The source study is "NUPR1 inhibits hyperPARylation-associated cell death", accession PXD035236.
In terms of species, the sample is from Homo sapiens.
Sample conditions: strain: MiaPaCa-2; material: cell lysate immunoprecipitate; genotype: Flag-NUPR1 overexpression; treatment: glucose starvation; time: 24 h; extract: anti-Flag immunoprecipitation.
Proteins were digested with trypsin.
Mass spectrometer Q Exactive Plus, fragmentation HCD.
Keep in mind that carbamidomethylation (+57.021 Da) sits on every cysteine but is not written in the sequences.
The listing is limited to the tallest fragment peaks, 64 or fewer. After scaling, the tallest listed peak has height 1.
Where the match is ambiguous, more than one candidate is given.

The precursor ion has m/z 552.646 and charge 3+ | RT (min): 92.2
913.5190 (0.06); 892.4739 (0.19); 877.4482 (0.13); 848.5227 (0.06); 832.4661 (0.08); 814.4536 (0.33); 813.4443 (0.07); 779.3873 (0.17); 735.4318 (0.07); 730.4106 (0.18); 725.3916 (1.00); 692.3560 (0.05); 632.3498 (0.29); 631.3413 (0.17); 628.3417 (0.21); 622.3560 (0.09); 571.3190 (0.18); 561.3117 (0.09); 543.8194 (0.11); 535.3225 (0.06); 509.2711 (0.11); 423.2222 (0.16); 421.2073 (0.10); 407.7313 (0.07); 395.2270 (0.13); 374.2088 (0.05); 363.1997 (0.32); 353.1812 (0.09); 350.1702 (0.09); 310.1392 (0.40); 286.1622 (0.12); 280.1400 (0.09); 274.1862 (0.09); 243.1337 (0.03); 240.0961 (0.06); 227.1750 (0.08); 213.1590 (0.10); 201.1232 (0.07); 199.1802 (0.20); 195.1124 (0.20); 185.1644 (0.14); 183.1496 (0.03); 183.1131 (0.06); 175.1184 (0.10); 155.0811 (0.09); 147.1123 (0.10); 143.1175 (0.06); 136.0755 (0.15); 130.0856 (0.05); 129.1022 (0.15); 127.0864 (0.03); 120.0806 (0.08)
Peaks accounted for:
mz,ion
175.1184,y1
274.1862,y2
571.3190,y5
286.1622,y5++
628.3417,y6
725.3916,y7
363.1997,y7++
280.1400,b3
561.3117,b6
632.3498,b7
832.4661,b9
814.4536,b9-H2O
407.7313,b9-H2O++
913.5190,b10-H2O
127.0864,internal PG-CO
155.0811,internal PG
183.1131,internal VT-H2O
201.1232,internal VT
Peptide matches:
1. AAHPALAVTVPGPAEVR (99%)
Modifications: none; Molecular formula: C74H122N22O21; Backbone bonds with an ion: 9 of 16; Protein match: USP6 N-terminal-like protein (USP6NL, Q92738); Position in protein: 510-526; Taxon: Homo sapiens; Precursor neutral mass: 1654.916 Da